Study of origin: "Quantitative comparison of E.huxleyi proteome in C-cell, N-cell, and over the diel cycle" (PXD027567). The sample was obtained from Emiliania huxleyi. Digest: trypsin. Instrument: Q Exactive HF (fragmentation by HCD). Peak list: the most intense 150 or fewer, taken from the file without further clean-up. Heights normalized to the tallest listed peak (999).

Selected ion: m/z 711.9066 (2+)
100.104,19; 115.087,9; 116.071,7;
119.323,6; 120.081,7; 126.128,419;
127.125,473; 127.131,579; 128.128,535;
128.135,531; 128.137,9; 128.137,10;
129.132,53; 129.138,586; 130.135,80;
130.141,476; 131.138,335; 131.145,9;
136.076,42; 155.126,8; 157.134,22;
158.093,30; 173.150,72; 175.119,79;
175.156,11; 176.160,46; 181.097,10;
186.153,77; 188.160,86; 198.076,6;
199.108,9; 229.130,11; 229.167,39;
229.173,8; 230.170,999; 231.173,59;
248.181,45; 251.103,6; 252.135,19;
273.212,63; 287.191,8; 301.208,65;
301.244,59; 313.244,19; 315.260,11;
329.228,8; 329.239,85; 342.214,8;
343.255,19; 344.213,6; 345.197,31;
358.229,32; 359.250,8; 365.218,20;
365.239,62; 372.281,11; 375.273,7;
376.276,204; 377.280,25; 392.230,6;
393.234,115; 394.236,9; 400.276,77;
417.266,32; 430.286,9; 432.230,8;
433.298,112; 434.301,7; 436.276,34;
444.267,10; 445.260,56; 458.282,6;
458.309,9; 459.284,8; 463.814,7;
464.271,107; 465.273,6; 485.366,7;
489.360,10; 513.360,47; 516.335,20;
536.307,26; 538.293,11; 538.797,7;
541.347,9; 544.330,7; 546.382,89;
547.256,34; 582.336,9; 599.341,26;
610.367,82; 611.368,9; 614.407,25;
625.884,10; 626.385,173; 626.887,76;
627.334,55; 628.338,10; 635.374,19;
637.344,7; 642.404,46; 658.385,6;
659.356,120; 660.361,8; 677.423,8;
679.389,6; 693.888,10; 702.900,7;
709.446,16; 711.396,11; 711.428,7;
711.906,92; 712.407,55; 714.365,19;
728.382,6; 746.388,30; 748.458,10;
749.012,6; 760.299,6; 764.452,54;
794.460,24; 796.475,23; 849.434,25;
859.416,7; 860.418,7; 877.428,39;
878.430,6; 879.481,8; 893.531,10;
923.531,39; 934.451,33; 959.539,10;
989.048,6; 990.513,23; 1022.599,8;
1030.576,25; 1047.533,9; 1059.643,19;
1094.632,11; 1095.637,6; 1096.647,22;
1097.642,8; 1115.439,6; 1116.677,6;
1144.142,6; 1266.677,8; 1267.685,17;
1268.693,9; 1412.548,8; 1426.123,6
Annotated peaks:
126.128: reporter
127.125: reporter
127.131: reporter
128.128: reporter
128.135: reporter
128.137: reporter
128.137: reporter
129.132: reporter
129.138: reporter
130.135: reporter
130.141: reporter
131.138: reporter
131.145: reporter
136.076: immonium Y
230.170: tag ion
231.173: tag ion isotope
359.250: y1-NH3
365.239: a1
376.276: y1
377.280: y1 isotope
393.234: b1
394.236: b1 isotope
436.276: a2
464.271: b2
465.273: b2 isotope
489.360: y2
546.382: y3
599.341: a3
627.334: b3
628.338: b3 isotope
702.900: p-H2O++
709.446: y4
711.906: p++
712.407: p++ isotope
714.365: b4
796.475: y5
849.434: a5
859.416: b5-H2O
860.418: b5-H2O isotope
877.428: b5
878.430: b5 isotope
934.451: b6
959.539: y6
1030.576: y7
1047.533: b7
Likeliest peptide: (tmt)-YAYSYGIK(tmt) (almost certain, 99%)
Chemical formula: C63[13C]8H105N11[15N]2O17
Error: +1.8 ppm
Intensity explained: 71%
Backbone bonds with an ion: 7 of 7
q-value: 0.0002
Neutral mass: 1421.799 Da
Further peaks fit a co-eluting peptide: (tmt)-DSDNGK(tmt)PTLIVC(cam)K(tmt), 3+, precursor 712.08. Ions: b2 432.230, y2 536.307, b3 547.256, y3 635.374, y4 748.458, y7 1059.643